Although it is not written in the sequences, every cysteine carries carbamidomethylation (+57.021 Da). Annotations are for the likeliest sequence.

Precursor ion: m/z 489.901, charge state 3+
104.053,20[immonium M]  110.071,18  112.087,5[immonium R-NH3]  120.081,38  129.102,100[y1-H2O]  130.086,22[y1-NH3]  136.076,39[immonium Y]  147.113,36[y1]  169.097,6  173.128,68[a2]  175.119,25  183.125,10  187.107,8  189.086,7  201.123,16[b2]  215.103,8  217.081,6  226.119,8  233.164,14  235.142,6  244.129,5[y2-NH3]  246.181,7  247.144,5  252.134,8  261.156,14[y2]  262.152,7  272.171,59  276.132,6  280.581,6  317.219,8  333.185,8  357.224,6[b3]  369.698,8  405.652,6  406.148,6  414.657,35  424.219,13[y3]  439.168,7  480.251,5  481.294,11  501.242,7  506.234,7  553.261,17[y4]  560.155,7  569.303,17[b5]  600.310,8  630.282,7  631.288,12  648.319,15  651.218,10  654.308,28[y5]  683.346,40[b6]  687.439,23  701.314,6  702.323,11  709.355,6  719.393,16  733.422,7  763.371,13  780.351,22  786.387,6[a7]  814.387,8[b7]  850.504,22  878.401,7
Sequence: SIRPDNMTEYNK (99%)
Elemental formula: C61H98N18O22S | Calculated mass: 1466.6824 Da | Matched intensity: 46% | Bond coverage: 9 of 11 | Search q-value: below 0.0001 | Protein's organism: Nasonia vitripennis | Neutral mass: 1466.681 Da
Another precursor seems to contribute: VDYVNDPR/2 at m/z 489.24, with y1 175.119, b2 215.103, y2 272.171, y4 501.242, y5 600.310, y6 763.371, y7 878.401

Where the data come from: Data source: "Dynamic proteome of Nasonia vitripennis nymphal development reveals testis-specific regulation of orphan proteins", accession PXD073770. Material from Nasonia vitripennis was analysed. The digestion used trypsin. For these measurements the instrument was Q Exactive HF.